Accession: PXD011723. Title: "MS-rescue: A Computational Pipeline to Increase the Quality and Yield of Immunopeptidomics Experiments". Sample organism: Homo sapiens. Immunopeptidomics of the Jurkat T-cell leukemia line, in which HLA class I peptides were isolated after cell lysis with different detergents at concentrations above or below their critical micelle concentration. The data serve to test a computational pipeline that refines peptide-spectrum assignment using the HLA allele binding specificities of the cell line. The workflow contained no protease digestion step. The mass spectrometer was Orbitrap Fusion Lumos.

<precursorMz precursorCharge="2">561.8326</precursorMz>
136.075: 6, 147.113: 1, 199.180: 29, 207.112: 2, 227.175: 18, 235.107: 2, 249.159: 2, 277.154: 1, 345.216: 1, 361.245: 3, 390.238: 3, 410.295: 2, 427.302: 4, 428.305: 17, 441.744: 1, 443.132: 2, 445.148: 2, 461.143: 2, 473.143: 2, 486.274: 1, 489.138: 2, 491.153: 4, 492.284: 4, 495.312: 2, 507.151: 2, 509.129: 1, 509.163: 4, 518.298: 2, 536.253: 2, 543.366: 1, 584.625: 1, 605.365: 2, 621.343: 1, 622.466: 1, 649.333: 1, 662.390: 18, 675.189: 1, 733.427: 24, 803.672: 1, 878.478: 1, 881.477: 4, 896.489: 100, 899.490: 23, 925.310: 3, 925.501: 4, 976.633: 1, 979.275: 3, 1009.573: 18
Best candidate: ILYAGIMLTK 99%
PTMs: none | Chemical formula: C53H91N11O13S | Calculated mass: 1121.6519 Da | Bond coverage: 8 of 9 | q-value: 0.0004 | Protein: Trifunctional purine biosynthetic protein adenosine-3 (GART, P22102) | Protein positions: 272-281 | Observed mass: 1121.651 Da | Order taken from the database: L8-T9
What each peak is: 896.489 (y(8)) | 199.180 (a(2)) | 733.427 (y(7)) | 227.175 (b(2)) | 662.390 (y(6)) | 1009.573 (y(9)) | 136.075 (Imm-Y) | 492.284 (y(4)) | 361.245 (y(3)) | 390.238 (b(3)) | 235.107 (int(YA)) | 207.112 (int(YA-CO)) | 605.365 (y(5)) | 249.159 (int(LY-CO)) | 518.298 (b(5)) | 878.478 (y(8)-H2O) | 147.113 (y(1)) | 277.154 (int(LY))